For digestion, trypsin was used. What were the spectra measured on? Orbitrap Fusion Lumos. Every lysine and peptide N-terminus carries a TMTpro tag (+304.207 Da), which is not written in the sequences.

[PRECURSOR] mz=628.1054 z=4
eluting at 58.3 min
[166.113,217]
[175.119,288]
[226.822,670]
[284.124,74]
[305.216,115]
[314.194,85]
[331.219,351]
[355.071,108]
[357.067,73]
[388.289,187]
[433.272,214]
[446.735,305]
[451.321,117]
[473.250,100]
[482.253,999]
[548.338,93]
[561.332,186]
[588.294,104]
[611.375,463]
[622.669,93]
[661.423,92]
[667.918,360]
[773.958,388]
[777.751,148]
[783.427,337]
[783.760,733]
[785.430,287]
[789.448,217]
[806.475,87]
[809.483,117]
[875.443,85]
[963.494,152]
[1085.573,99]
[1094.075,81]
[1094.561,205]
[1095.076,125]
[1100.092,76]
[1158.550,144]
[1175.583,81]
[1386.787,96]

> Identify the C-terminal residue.
Arginine, written R.

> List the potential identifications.
QQLDKLPDAPYVSDRR (confidence 99%)

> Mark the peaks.
| m/z | ion |
|---|---|
| 166.11 | y2++ |
| 175.12 | y1 |
| 284.12 | internal PDA |
| 305.22 | cleaved tag |
| 314.19 | y2-NH3 |
| 331.22 | y2 |
| 433.27 | b1 |
| 446.74 | y7++ |
| 473.25 | y8-H2O++ |
| 482.25 | y8++ |
| 548.34 | internal DK |
| 561.33 | b2 |
| 588.29 | y10++ |
| 611.38 | b5++ |
| 661.42 | internal LDK |
| 667.92 | b6++ |
| 773.96 | b8++ |
| 789.45 | b4 |
| 809.48 | b9++ |
| 875.44 | y7-NH3 |
| 963.49 | y8 |
| 1158.55 | y10-NH3 |
| 1175.58 | y10 |

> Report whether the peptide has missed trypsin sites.
Yes; the enzyme missed 2, after K5 and R15.